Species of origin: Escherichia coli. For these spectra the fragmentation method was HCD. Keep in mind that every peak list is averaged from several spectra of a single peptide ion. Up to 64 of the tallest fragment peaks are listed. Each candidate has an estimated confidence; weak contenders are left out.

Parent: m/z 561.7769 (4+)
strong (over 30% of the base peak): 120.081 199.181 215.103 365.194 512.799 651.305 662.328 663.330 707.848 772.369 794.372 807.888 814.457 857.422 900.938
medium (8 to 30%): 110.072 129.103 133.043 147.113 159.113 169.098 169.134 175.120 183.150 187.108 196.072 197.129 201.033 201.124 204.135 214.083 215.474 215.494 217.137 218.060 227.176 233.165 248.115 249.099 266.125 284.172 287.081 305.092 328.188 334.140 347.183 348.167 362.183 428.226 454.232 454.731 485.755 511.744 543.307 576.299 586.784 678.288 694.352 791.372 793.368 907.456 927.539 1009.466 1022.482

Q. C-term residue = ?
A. Arginine, symbol R.

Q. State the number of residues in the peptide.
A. 19 residues.

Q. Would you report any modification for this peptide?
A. Yes, it has carbamidomethylation on C4 and carbamidomethylation on C16.

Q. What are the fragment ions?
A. H immonium (110.07) | C(cam) immonium (133.04) | y1 (175.12) | a2 (199.18) | b2 (227.18) | internal GC[Carbamidomethyl]S-H2O (287.08) | internal GC[Carbamidomethyl]S (305.09) | y7++ (485.76) | y9++ (586.78) | y10++ (651.31) | y11++ (707.85) | y13++ (807.89) | y14++ (857.42) | y15++ (900.94) | y17++ (1009.47)

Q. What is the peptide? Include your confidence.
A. LLGC[Carbamidomethyl]SVAEIESDRLHC[Carbamidomethyl]TQR (near certain)

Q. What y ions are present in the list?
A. y1, y7, y9, y10, y11, y13, y14, y15 and y17.

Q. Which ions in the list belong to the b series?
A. b2.